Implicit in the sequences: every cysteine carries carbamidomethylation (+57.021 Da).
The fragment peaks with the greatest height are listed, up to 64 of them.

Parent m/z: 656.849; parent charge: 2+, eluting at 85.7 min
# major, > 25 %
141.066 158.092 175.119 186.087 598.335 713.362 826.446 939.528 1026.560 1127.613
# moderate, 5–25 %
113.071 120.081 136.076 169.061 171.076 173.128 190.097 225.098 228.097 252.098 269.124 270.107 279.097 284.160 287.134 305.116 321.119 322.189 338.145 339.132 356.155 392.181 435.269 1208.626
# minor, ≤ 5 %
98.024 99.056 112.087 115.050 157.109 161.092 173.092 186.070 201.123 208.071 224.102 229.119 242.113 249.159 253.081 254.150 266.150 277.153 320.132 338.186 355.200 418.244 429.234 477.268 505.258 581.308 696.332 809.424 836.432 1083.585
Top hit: NATSILDYIFR (99%)
Modified residues: none; Chemical formula: C60H93N15O18; Calculated monoisotopic mass: 1311.6823 Da; Bond coverage: 9 of 10; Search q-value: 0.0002; Order not shown by the fragments: N1-A2
Peaks accounted for:
112.087: R-NH3 immonium
120.081: F immonium
136.076: Y immonium
157.109: y1-H2O
158.092: a2
169.061: b2-NH3
173.092: int. AT
173.128: int. SI-CO
175.119: y1
186.087: b2
201.123: int. SI
229.119: int. LD
249.159: int. YI-CO
269.124: b3-H2O
270.107: b3-NH3
277.153: int. YI
279.097: int. DY
287.134: b3
322.189: y2
356.155: b4-H2O
392.181: int. LDY
418.244: y3-NH3
429.234: int. SILD
435.269: y3
581.308: y4-NH3
598.335: y4
696.332: y5-NH3
713.362: y5
809.424: y6-NH3
826.446: y6
939.528: y7
1026.560: y8
1127.613: y9

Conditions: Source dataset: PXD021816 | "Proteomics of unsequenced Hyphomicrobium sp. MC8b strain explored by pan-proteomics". This one is from Hyphomicrobium sp. MC8b. The sample: strain: MC8b; material: cells; medium: mineral minimal medium; time: exponential phase; genome: PRJEB40967. The proteins underwent trypsin digestion. Which instrument? Q Exactive HF.